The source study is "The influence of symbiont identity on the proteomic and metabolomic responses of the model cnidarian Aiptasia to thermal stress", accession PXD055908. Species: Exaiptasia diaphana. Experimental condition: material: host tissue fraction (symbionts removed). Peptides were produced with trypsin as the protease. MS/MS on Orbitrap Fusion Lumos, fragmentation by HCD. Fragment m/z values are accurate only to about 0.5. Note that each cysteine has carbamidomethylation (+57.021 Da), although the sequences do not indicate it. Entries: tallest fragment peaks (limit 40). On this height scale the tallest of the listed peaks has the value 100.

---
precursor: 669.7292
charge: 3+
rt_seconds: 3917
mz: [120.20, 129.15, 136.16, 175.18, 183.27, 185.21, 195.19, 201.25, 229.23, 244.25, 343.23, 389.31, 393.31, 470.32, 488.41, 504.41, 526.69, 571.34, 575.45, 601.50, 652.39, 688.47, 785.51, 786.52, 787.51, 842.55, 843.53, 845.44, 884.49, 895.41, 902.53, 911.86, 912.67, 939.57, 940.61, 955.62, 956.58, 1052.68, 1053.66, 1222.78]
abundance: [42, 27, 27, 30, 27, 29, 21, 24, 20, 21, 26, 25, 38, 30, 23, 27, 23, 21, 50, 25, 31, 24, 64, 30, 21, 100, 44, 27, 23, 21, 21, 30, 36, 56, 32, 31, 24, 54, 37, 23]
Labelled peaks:
175.18,y1
389.31,y3
504.41,y4
575.45,y5
688.47,y6
785.51,y7
393.31,y7 2+
842.55,y8
955.62,y9
911.86,y17 2+
185.21,b2
488.41,b5
939.57,b9
1052.68,b10
1222.78,b12
195.19,y3 2+ or b4 2+
470.32,b9 2+ or b5-H2O
526.69,b10 2+ or y10-NH3 2+
120.20,immonium F
786.52,y7 iso1
843.53,y8 iso1
940.61,b9 iso1
956.58,y9 iso1
1053.66,b10 iso1
What it could be:
1) SPGFVRPVVLLGPIADITR (prob. 99%)
Modified residues: none
Elemental formula: C93H155N25O24
Monoisotopic mass: 2006.1677 Da
Precursor error: -1.0 ppm
Bond coverage: 11 of 18
From protein: Tight junction protein ZO-1-like (A0A913X555)
Protein positions: 904-922
Protein's organism: Exaiptasia diaphana
Neutral mass: 2006.166 Da